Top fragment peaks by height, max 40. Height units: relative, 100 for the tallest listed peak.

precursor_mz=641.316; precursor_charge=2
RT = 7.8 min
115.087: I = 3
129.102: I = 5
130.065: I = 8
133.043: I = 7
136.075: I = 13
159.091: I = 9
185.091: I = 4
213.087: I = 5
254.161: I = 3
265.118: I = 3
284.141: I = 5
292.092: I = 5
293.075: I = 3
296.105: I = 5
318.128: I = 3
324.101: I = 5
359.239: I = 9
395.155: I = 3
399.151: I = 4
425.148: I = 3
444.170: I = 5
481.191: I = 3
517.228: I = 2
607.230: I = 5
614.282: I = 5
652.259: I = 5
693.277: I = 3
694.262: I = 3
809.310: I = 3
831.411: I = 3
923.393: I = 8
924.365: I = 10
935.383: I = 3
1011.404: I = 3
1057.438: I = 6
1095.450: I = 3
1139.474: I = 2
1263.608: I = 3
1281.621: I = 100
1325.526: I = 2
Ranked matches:
1. MYRDELDALR: toss-up
Precursor neutral mass: 1280.617 Da
What each peak is: 136.075 is Y immonium | 359.239 is y3 | 831.411 is y7 | 923.393 is b7 | 1281.621 is precursor

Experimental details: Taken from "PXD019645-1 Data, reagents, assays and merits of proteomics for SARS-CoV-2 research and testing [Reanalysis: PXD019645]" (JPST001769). The digestion used trypsin. Data acquired on Orbitrap Fusion Lumos.